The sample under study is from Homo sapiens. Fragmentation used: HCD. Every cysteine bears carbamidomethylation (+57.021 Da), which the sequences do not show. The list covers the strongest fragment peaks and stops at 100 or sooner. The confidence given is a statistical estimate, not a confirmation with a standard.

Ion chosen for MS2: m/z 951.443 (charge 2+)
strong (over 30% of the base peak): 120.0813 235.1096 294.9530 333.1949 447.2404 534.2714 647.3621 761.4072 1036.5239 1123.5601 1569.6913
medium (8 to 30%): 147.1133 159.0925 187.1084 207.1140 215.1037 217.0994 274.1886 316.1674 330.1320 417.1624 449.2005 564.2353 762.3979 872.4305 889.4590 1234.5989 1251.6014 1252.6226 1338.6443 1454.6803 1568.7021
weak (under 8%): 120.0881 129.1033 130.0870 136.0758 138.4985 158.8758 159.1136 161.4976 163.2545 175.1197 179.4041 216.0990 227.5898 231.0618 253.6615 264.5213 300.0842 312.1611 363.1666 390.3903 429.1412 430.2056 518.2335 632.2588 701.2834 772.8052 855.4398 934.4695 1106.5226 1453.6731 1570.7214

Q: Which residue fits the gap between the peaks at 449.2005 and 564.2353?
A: The two peaks differ by 115.0348; this matches aspartate (D), residue mass 115.0269.

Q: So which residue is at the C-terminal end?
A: Lysine, written K.

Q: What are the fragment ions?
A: 147.1133 = y1, 333.1949 = y2, 447.2404 = y3, 534.2714 = y4, 647.3621 = y5, 761.4072 = y6, 889.4590 = y7, 1036.5239 = y8, 1123.5601 = y9, 1251.6014 = y10, 1338.6443 = y11, 1453.6731 = y12, 1568.7021 = y13, 235.1096 = b2, 449.2005 = b4, 564.2353 = b5, 1569.6913 = b14, 129.1033 = y1-H2O, 130.0870 = y1-NH3, 430.2056 = y3-NH3, 872.4305 = y7-NH3, 1106.5226 = y9-NH3, 1234.5989 = y10-NH3, 217.0994 = b2-H2O, 316.1674 = b3-H2O, 207.1140 = a2, 159.1136 = internal SV-CO, 187.1084 = internal SV, 215.1037 = internal VD, 216.0990 = internal SQ, 231.0618 = internal DD, 330.1320 = internal VDD, 363.1666 = internal QSF, 417.1624 = internal SVDD, 120.0813 = imm(F), 159.0925 = imm(W), 1454.6803 = y12 iso1

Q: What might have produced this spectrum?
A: FSVDDSQSFQNLSNWK
Chance of being right: 99%
Close rivals: none

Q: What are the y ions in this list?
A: y1, y2, y3, y4, y5, y6, y7, y8, y9, y10, y11, y12 and y13.